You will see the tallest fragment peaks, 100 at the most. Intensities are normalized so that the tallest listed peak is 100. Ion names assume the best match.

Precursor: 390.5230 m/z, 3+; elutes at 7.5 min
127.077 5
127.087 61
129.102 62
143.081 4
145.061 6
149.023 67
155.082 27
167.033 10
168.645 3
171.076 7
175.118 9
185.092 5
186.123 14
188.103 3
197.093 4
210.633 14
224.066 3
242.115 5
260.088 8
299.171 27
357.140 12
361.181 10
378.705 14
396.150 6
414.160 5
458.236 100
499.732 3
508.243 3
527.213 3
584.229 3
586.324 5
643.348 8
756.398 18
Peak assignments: 175.118 = y1 | 361.181 = y3 | 458.236 = y4 | 586.324 = y5 | 643.348 = y6 | 756.398 = y7 | 378.705 = y7 2+ | 508.243 = y10 2+ | 155.082 = b2 | 242.115 = b3 | 414.160 = b5 | 527.213 = b6 | 584.229 = b7 | 499.732 = y10-NH3 2+ | 396.150 = b5-H2O | 127.087 = a2 | 143.081 = internal P(+15.99)G-CO | 145.061 = internal SG | 171.076 = internal P(+15.99)G | 185.092 = internal PS | 186.123 = internal GK | 260.088 = internal SGD | 299.171 = internal P(+15.99)GK | 357.140 = internal PSGD
Proposed sequence: GPSGDP(+15.99)GKPGER
Certainty: 90%
PTMs: oxidation on P6 | Elemental formula: C47H76N16O19 | Precursor error: -0.1 ppm | Explained intensity: 68% | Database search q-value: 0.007 | Protein match: Collagen alpha-2(I) chain (Col1a2, Q01149) | Position in protein: 505-516 | Protein's organism: Mus musculus | Residues the ladder does not order: G1-P2, G4-D5, G10-E11

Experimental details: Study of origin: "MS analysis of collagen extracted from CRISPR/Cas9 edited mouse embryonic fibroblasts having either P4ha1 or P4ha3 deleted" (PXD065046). The biological material was derived from Mus musculus. Conditions of this sample: material: purified collagen from cell culture medium. Proteins were digested with trypsin. Measured on Q Exactive HF (HCD).